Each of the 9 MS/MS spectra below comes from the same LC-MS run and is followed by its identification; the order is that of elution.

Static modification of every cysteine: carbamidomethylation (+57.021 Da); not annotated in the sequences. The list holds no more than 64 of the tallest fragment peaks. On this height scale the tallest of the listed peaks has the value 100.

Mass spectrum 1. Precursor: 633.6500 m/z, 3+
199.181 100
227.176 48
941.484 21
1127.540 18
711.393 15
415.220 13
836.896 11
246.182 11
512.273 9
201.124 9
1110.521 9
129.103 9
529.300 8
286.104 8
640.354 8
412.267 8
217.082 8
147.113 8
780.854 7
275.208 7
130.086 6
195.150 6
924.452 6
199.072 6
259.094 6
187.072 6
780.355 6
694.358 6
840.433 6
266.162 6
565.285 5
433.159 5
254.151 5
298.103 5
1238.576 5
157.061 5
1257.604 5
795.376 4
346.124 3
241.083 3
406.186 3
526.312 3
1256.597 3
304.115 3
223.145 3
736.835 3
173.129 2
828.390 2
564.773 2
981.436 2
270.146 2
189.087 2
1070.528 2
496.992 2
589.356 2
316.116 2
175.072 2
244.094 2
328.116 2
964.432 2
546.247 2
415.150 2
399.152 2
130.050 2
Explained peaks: 129.103 = y1-H2O, 130.086 = y1-NH3, 147.113 = y1, 157.061 = internal SS-H2O, 173.129 = internal IS-CO, 175.072 = internal SS, 187.072 = internal EG, 189.087 = internal SE-CO, 199.072 = internal SE-H2O, 199.181 = a2, 201.124 = internal IS, 217.082 = internal SE, 227.176 = b2, 241.083 = internal EE-H2O, 259.094 = internal EE, 266.162 = internal HK, 275.208 = y2, 286.104 = internal SSE-H2O, 298.103 = internal EEG-H2O, 304.115 = internal SSE, 316.116 = internal EEG, 328.116 = internal SEE-H2O, 346.124 = internal SEE, 412.267 = y3, 433.159 = internal SSEE, 526.312 = y4, 640.354 = y5, 694.358 = y6-NH3, 711.393 = y6, 736.835 = y13++, 780.355 = y14++, 780.854 = y14++ iso1, 828.390 = y15-NH3++, 836.896 = y15++, 840.433 = y7, 924.452 = y8-NH3, 941.484 = y8, 1070.528 = y9, 1110.521 = y10-NH3, 1127.540 = y10, 1238.576 = y11-H2O, 1256.597 = y11
First choice: ILISSEEGETEANNHKK
Probability correct: 0.90
PTMs: none | Theoretical neutral mass: 1897.9381 Da | Bond coverage: 14 of 16 | Protein match: SUMO-activating enzyme subunit 2 (UBA2, Q9UBT2) | Measured neutral mass: 1897.928 Da

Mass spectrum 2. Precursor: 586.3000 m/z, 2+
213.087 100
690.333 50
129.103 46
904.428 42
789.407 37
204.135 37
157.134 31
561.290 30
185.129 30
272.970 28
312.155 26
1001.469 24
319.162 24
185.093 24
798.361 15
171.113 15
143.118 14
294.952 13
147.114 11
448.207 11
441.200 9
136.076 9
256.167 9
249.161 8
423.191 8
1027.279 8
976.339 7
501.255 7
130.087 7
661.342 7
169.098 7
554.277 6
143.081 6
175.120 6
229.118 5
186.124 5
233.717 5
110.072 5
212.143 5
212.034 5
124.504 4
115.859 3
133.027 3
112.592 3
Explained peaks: 129.103 = y1-H2O, 130.087 = y1-NH3, 143.118 = a2, 147.114 = y1, 171.113 = b2, 186.124 = y2-H2O, 204.135 = y2, 312.155 = internal PDV, 319.162 = y3, 441.200 = internal PDVQ(+0.98), 448.207 = y4, 561.290 = y5, 690.333 = y6, 789.407 = y7, 904.428 = y8
First choice: VAPDVQ(+0.98)IEDGK
Probability correct: 0.90
PTMs: deamidation on Q6 | Theoretical neutral mass: 1170.5768 Da | Bond coverage: 9 of 10 | Protein match: SUMO-activating enzyme subunit 2 (UBA2, Q9UBT2) | Measured neutral mass: 1170.585 Da

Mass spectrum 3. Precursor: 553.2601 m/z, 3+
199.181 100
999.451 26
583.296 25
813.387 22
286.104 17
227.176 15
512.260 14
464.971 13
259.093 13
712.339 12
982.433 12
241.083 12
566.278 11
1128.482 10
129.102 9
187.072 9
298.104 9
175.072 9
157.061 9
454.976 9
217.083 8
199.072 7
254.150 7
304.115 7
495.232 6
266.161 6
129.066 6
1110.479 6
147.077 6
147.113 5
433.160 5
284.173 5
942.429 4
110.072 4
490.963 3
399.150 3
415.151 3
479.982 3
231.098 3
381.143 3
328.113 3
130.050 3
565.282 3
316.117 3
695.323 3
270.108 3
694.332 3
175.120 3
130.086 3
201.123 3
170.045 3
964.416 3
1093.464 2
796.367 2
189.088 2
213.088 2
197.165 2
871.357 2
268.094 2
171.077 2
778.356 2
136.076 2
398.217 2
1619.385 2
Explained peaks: 110.072 = immonium H, 129.102 = y1-H2O, 130.086 = y1-NH3, 147.077 = internal SS-CO, 147.113 = y1, 157.061 = internal SS-H2O, 175.072 = internal SS, 187.072 = internal EG, 189.088 = internal SE-CO, 199.072 = internal SE-H2O, 199.181 = a2, 201.123 = internal IS, 213.088 = internal ET-H2O, 217.083 = internal SE, 227.176 = b2, 231.098 = internal ET, 241.083 = internal EE-H2O, 259.093 = internal EE, 266.161 = y2-H2O, 284.173 = y2, 286.104 = internal SSE-H2O, 298.104 = internal EEG-H2O, 304.115 = internal SSE, 316.117 = internal EEG, 398.217 = y3, 433.160 = internal SSEE, 495.232 = y4-NH3, 512.260 = y4, 583.296 = y5, 694.332 = y6-H2O, 712.339 = y6, 796.367 = y7-NH3, 813.387 = y7, 942.429 = y8, 982.433 = y9-NH3, 999.451 = y9, 1110.479 = y10-H2O
First choice: LISSEEGETEANNHK
Probability correct: 0.99
PTMs: none | Theoretical neutral mass: 1656.7591 Da | Bond coverage: 10 of 14 | Protein match: SUMO-activating enzyme subunit 2 (UBA2, Q9UBT2) | Measured neutral mass: 1656.758 Da

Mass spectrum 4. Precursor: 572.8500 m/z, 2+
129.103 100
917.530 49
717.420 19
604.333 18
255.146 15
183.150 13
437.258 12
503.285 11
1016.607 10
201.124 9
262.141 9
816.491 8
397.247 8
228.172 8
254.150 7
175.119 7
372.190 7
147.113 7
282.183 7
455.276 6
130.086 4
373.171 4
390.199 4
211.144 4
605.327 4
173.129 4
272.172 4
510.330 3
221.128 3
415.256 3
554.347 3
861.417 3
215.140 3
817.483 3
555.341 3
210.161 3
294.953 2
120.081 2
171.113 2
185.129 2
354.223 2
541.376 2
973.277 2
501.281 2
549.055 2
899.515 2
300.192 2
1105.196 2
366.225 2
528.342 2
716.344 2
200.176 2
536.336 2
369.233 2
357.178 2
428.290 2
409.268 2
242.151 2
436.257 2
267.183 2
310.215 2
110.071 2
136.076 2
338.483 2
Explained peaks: 129.103 = y1-H2O, 130.086 = y1-NH3, 147.113 = y1, 200.176 = a2, 210.161 = b2-H2O, 211.144 = b2-NH3, 228.172 = b2, 262.141 = y2, 282.183 = internal VTV-H2O, 300.192 = internal VTV, 357.178 = internal LQD, 372.190 = y3-H2O, 373.171 = y3-NH3, 390.199 = y3, 415.256 = internal TVLT, 428.290 = b4, 503.285 = y4, 541.376 = b5, 604.333 = y5, 717.420 = y6, 816.491 = y7, 899.515 = y8-H2O, 917.530 = y8, 1016.607 = y9
First choice: KVTVLTLQDK
Probability correct: 0.99
PTMs: none | Theoretical neutral mass: 1143.6863 Da | Bond coverage: 9 of 9 | Protein match: SUMO-activating enzyme subunit 2 (UBA2, Q9UBT2) | Measured neutral mass: 1143.685 Da

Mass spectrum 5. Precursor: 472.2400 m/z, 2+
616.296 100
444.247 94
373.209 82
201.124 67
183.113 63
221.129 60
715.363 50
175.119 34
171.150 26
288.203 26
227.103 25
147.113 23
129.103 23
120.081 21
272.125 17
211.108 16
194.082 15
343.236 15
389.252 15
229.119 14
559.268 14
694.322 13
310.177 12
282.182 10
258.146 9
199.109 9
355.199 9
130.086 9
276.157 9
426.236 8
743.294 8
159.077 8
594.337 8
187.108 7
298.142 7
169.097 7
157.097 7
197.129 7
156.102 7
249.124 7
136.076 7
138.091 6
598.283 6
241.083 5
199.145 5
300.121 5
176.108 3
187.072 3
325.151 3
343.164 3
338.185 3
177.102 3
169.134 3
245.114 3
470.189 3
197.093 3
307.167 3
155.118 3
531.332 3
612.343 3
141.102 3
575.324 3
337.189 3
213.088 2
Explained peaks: 129.103 = y1-H2O, 130.086 = y1-NH3, 141.102 = internal AP-CO, 147.113 = y1, 157.097 = internal VG, 159.077 = internal DA-CO, 169.097 = internal AP, 171.150 = internal VV-CO, 187.072 = internal DA, 199.109 = internal PE-CO, 199.145 = internal VV, 201.124 = a2, 211.108 = b2-H2O, 227.103 = internal PE, 229.119 = b2, 258.146 = y2-H2O, 272.125 = internal VGD, 276.157 = y2, 298.142 = internal APE, 310.177 = b3-H2O, 343.164 = internal VGDA, 355.199 = y3-H2O, 373.209 = y3, 426.236 = y4-H2O, 444.247 = y4, 559.268 = y5, 598.283 = y6-H2O, 616.296 = y6, 715.363 = y7
First choice: EVVGDAPEK
Probability correct: 0.99
PTMs: none | Theoretical neutral mass: 942.4658 Da | Bond coverage: 7 of 8 | Protein match: SUMO-activating enzyme subunit 2 (UBA2, Q9UBT2) | Measured neutral mass: 942.465 Da

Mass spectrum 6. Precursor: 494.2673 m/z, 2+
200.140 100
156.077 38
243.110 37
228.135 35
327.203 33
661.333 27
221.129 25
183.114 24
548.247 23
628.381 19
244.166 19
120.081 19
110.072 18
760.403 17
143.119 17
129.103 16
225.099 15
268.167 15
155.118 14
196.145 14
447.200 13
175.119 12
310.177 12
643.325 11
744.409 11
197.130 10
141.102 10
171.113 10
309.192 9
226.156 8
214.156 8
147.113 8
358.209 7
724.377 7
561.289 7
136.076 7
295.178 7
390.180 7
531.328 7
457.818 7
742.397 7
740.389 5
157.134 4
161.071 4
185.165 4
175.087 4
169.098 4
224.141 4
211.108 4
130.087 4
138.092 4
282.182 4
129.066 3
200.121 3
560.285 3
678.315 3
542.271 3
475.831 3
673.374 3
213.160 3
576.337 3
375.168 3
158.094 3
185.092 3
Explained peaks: 110.072 = immonium H, 120.081 = immonium F, 156.077 = y1, 185.165 = internal LV-CO, 200.140 = a2, 211.108 = b2-NH3, 213.160 = internal LV, 225.099 = y2-H2O, 228.135 = b2, 243.110 = y2, 309.192 = b3-H2O, 310.177 = b3-NH3, 327.203 = b3, 390.180 = y3, 447.200 = y4, 548.247 = y5, 643.325 = y6-H2O, 661.333 = y6, 742.397 = y7-H2O, 760.403 = y7
First choice: NLVLTGFSH
Probability correct: 0.99
PTMs: none | Theoretical neutral mass: 986.5185 Da | Bond coverage: 7 of 8 | Protein match: SUMO-activating enzyme subunit 2 (UBA2, Q9UBT2) | Measured neutral mass: 986.520 Da

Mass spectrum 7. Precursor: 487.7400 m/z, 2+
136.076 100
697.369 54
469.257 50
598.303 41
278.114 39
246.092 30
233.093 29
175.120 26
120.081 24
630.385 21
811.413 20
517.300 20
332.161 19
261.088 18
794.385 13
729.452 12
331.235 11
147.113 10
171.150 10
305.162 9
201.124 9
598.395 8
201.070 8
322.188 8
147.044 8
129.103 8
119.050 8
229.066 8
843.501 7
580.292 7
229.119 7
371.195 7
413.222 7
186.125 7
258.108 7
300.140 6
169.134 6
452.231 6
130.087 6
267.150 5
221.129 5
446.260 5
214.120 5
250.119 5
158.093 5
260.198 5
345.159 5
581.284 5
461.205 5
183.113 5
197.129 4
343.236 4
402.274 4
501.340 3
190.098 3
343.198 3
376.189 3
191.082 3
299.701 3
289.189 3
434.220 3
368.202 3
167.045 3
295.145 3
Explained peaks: 120.081 = immonium F, 136.076 = immonium Y, 158.093 = y1-NH3, 175.120 = y1, 186.125 = internal NV-CO, 201.124 = internal VE-CO, 214.120 = internal NV, 229.119 = internal VE, 250.119 = a2, 261.088 = b2-NH3, 267.150 = internal FF-CO, 278.114 = b2, 295.145 = internal FF, 305.162 = y2-NH3, 322.188 = y2, 376.189 = internal VEF, 452.231 = y3-NH3, 469.257 = y3, 580.292 = y4-H2O, 598.303 = y4, 697.369 = y5, 794.385 = y6-NH3, 811.413 = y6
First choice: YNVEFFR
Probability correct: 0.99
PTMs: none | Theoretical neutral mass: 973.4658 Da | Bond coverage: 6 of 6 | Protein match: SUMO-activating enzyme subunit 2 (UBA2, Q9UBT2) | Measured neutral mass: 973.465 Da

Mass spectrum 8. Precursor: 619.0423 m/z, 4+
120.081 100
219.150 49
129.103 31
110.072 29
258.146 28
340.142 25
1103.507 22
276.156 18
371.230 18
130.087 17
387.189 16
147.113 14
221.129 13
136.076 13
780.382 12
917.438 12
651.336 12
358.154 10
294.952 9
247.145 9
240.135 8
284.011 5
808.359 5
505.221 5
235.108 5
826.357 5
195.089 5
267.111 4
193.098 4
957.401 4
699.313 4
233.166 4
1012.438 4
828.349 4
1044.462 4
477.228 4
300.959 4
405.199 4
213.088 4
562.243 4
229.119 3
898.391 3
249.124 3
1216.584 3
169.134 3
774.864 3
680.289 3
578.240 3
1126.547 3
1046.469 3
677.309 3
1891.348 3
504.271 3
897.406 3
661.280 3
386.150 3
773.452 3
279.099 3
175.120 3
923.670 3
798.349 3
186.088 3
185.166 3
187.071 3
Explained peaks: 110.072 = immonium H, 120.081 = immonium F, 129.103 = y1-H2O, 130.087 = y1-NH3, 136.076 = immonium Y, 147.113 = y1, 186.088 = internal AN, 187.071 = internal GE, 195.089 = internal HG, 219.150 = a2, 221.129 = internal TF-CO, 229.119 = internal VE, 247.145 = b2, 249.124 = internal TF, 258.146 = y2-H2O, 267.111 = internal EH, 276.156 = y2, 358.154 = internal GYH, 387.189 = y3-H2O, 405.199 = y3, 504.271 = y4, 505.221 = internal FGYH, 651.336 = y5, 677.309 = b12-NH3++, 774.864 = y13++, 780.382 = y6, 917.438 = y7, 1046.469 = y8, 1103.507 = y9, 1216.584 = y10
First choice: VFGYHGYTFANLGEHEFVEEK
Probability correct: 0.99
PTMs: none | Theoretical neutral mass: 2472.1386 Da | Bond coverage: 12 of 20 | Protein match: SUMO-activating enzyme subunit 1 (SAE1, Q9UBE0) | Measured neutral mass: 2472.140 Da

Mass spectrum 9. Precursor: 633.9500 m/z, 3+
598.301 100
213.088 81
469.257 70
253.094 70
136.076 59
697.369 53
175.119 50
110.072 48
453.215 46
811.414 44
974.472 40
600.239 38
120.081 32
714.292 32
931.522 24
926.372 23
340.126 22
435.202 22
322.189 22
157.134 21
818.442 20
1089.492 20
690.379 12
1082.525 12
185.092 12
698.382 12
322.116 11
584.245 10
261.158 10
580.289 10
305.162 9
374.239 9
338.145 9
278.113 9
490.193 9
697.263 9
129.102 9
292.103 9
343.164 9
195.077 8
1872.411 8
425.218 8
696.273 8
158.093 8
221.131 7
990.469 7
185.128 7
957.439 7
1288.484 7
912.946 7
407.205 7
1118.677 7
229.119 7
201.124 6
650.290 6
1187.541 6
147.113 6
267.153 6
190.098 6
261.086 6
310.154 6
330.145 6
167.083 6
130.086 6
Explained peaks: 110.072 = immonium H, 120.081 = immonium F, 136.076 = immonium Y, 158.093 = y1-NH3, 175.119 = y1, 185.092 = internal PD-CO, 201.124 = internal SI, 213.088 = internal PD, 229.119 = internal VE, 253.094 = b2, 278.113 = internal YN, 305.162 = y2-NH3, 322.116 = b3-H2O, 322.189 = y2, 340.126 = b3, 343.164 = internal NVE, 425.218 = a4, 435.202 = b4-H2O, 453.215 = b4, 469.257 = y3, 490.193 = internal NPDY, 580.289 = y4-H2O, 598.301 = y4, 600.239 = b5, 650.290 = b6-CH4SO, 696.273 = b6-H2O, 697.263 = b6-NH3, 697.369 = y5, 714.292 = b6, 811.414 = y6, 926.372 = b8, 957.439 = y7-NH3, 974.472 = y7, 1089.492 = y8
First choice: HDSIM(+15.99)NPDYNVEFFR
Probability correct: 0.99
PTMs: oxidation on M5 | Theoretical neutral mass: 1898.8257 Da | Bond coverage: 13 of 14 | Protein match: SUMO-activating enzyme subunit 2 (UBA2, Q9UBT2) | Measured neutral mass: 1898.828 Da

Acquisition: Taxonomy: Homo sapiens. These are HCD spectra.